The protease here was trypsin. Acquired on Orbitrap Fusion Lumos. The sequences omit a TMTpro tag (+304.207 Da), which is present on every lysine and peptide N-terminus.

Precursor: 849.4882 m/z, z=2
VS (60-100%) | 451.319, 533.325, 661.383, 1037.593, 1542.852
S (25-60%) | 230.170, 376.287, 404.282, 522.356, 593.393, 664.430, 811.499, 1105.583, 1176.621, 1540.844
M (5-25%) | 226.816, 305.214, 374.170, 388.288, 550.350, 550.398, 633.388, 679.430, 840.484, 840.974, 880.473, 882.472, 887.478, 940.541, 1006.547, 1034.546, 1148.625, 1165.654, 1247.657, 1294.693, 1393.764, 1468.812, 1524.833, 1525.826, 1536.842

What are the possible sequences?
* VQ(+0.98)QPEFAAAK, secure, 99%

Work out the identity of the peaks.
305.214 → tag ion
374.170 → int PEF
376.287 → a1
404.282 → b1
451.319 → y1
522.356 → y2
533.325 → b2
593.393 → y3
633.388 → a3
661.383 → b3
664.430 → y4
811.499 → y5
840.484 → precursor-H2O++
840.974 → precursor-NH3++
887.478 → b5
940.541 → y6
1006.547 → a6
1034.546 → b6
1037.593 → y7
1105.583 → b7
1148.625 → y8-NH3
1165.654 → y8
1176.621 → b8
1247.657 → b9
1294.693 → y9

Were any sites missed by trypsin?
No, none.

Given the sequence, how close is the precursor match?
That is an error of -1.6 ppm, since the calculated m/z is 849.4895.

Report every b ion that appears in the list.
b1, b2, b3, b5, b6, b7, b8 and b9.

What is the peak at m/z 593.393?
That's y3 at m/z 593.393, in other words the last 3 residues (AAK), charge 1+.